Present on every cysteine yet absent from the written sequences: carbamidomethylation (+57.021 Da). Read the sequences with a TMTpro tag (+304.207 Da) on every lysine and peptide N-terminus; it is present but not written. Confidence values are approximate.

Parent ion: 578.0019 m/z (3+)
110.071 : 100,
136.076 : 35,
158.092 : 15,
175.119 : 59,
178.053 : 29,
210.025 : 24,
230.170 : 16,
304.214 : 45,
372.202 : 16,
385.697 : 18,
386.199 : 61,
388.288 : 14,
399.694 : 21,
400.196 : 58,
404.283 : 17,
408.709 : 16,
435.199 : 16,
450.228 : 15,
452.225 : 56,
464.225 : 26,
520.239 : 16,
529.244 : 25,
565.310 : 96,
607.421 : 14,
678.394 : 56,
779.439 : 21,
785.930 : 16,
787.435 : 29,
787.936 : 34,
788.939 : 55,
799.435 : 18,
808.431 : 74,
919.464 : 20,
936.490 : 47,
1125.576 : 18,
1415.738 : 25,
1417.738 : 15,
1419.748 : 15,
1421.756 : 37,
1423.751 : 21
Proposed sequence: VYTENVDKR
P(correct): 90%
Mods: only the fixed ones
Monoisotopic mass: 1730.9812 Da
Precursor mass error: +1.5 ppm
Intensity explained: 17%
Backbone bonds with an ion: 3 of 8
Fragment matches: 136.076: imm Y, 158.092: y1-NH3, 175.119: y1, 304.214: y2^2, 404.283: b1, 607.421: y2, 779.439: b8^2, 1125.576: b7

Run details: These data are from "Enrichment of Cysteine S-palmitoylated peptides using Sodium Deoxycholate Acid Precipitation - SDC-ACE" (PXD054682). Species in the dataset: Acyrthosiphon pisum and Mus musculus. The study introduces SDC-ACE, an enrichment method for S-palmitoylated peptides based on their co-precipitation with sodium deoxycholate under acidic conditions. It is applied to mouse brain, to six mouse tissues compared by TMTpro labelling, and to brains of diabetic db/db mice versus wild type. The protein sample was treated with trypsin for digestion. How were the ions fragmented? By HCD.